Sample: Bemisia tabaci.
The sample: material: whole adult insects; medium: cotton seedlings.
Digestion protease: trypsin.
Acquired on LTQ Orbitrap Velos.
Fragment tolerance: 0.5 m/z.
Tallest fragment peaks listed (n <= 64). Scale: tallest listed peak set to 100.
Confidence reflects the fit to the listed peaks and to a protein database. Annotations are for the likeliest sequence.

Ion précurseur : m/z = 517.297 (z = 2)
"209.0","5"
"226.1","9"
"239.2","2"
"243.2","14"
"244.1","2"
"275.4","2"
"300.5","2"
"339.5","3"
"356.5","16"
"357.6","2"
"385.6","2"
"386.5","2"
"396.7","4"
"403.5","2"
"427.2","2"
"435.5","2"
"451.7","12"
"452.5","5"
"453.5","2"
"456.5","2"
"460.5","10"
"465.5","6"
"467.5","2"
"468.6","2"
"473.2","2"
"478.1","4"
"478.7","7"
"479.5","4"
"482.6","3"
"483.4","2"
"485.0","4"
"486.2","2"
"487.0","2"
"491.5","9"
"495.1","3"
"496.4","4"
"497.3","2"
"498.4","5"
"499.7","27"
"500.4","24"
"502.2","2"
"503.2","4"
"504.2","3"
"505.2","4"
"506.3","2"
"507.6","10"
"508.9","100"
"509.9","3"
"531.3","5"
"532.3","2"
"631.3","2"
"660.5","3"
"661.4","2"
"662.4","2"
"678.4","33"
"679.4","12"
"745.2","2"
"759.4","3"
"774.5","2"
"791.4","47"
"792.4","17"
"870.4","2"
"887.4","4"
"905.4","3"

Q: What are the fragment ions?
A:
- 275.4: y2 +KK
- 531.3: y4 +QQ
- 678.4: y5 +F
- 791.4: y6 +L
- 460.5: y7++ +Q
- 243.2: b2 +NQ
- 503.2: b4 +LF
- 759.4: b6 +QQ
- 887.4: b7 +K
- 774.5: y6-NH3
- 226.1: b2-NH3
- 486.2: b4-NH3
- 532.3: y4 13C
- 679.4: y5 13C
- 792.4: y6 13C

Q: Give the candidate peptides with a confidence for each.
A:
1. NQLFQQKK: 90%

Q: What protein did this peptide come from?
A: Myosin heavy chain, muscle (BEMITA_LOCUS1370, A0A9P0A0Z4), residues 936 to 943.

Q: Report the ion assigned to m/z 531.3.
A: What appears at m/z 531.3 is y4, namely the last 4 residues (QQKK), charge 1+.

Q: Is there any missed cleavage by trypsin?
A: Yes; the enzyme missed 1, after K7.

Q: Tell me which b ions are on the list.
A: b2, b4, b6 and b7.